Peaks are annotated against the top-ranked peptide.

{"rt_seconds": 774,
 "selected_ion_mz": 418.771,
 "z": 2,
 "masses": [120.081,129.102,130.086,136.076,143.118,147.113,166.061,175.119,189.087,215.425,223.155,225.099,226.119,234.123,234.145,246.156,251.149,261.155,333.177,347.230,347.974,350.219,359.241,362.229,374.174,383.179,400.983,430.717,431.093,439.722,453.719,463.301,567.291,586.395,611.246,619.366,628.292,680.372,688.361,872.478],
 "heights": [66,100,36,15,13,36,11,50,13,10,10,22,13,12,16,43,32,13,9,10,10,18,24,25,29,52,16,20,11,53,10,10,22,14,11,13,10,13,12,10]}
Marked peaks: {"y1-H2O": 129.102, "y1": 147.113, "y1-NH3": 130.086, "b2": 251.149, "y6²⁺": 362.229, "b3": 350.219, "y5": 586.395, "y2": 261.155, "a2": 223.155, "b4": 463.301}
Hits:
1. LHVLLNK: confident
Modifications: none
Formula: C39H69N11O9
Backbone bonds with an ion: 6 of 6
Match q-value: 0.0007
From protein: E3 ubiquitin-protein ligase RNF213 (Rnf213, E9Q555)
Position in protein: 3531-3537
Order taken from the database: none

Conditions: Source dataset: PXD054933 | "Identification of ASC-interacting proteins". This one is from Mus musculus. Sample details: material: bone marrow-derived macrophages; genotype: Asc knockout; treatment: LPS plus ATP; dose: LPS 500 ng/mL, ATP 5 mM; extract: anti-ASC immunoprecipitation. Proteins were proteolysed with trypsin. Instrument: Q Exactive HF, HCD.